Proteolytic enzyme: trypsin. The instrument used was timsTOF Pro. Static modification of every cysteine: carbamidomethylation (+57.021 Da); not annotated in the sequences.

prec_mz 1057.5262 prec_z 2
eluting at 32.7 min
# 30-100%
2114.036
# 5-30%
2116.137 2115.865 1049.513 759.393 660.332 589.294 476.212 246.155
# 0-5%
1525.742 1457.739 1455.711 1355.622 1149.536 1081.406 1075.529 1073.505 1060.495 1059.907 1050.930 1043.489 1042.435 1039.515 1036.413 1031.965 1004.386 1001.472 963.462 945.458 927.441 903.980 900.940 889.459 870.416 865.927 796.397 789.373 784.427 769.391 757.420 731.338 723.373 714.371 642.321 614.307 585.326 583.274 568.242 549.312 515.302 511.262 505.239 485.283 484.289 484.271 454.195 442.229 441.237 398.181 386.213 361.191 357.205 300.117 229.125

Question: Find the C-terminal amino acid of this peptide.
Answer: Arginine (R)

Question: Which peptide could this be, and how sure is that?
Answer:
1. LEAAVTQAEQQGEVALN(+0.98)DAR [0.95]

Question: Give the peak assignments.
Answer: 2114.036 is precursor | 660.332 is y6 | 246.155 is y2 | 476.212 is y4 | 589.294 is y5 | 759.393 is y7 | 784.427 is b8 | 484.271 is b5 | 229.125 is y2-17 | 900.940 is y17(2+) | 945.458 is y9 | 927.441 is y9-18 | 1355.622 is b13 | 870.416 is y8-18 | 1073.505 is y10 | 1525.742 is b15 | 642.321 is y6-18 | 585.326 is b6

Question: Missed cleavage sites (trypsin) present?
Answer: Missed sites: 0.

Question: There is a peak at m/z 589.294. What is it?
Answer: m/z 589.294 is identified as y5, representing the last 5 residues (LNDAR), charge 1+.

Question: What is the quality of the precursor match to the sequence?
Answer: The error is +4.3 ppm, given a calculated m/z of 1057.5216.